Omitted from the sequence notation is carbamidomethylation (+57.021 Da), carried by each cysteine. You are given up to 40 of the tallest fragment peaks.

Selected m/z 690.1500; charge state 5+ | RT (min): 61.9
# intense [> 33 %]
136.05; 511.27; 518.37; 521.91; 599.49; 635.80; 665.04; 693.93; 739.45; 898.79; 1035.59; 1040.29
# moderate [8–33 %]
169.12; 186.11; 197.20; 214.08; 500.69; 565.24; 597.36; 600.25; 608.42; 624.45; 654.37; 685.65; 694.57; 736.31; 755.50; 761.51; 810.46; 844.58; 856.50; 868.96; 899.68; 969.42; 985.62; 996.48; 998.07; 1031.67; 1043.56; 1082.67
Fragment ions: {"511.27": "y5", "624.45": "y6", "739.45": "y7", "810.46": "y8", "1035.59": "y10", "518.37": "y10^2+", "898.79": "y17^2+", "599.49": "y17^3+", "996.48": "y19^2+", "665.04": "y19^3+", "1040.29": "y20^2+", "693.93": "y20^3+", "169.12": "b4^2+", "565.24": "b6", "856.50": "b9", "521.91": "b11^2+", "635.80": "b13^2+", "136.05": "imm Y"}
Matches:
- AAHGEVAGYEGLNVSPVPLDHANIPQADIGAHAR	90%
Molecular formula: C150H232N46O48 | Calculated monoisotopic mass: 3445.7127 Da | Intensity explained: 62% | Bond coverage: 13 of 33 | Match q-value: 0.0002

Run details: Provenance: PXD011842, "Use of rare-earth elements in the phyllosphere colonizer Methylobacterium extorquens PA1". Species sampled: Methylorubrum extorquens PA1. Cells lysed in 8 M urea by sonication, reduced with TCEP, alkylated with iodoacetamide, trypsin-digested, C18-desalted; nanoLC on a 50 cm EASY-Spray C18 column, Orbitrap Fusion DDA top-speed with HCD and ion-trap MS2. Sample conditions: strain: PA1; material: bacterial cells. Proteins were digested with trypsin. The instrument was Orbitrap Fusion, and the fragmentation method was HCD. The fragment scans are low resolution (about ±0.5 m/z).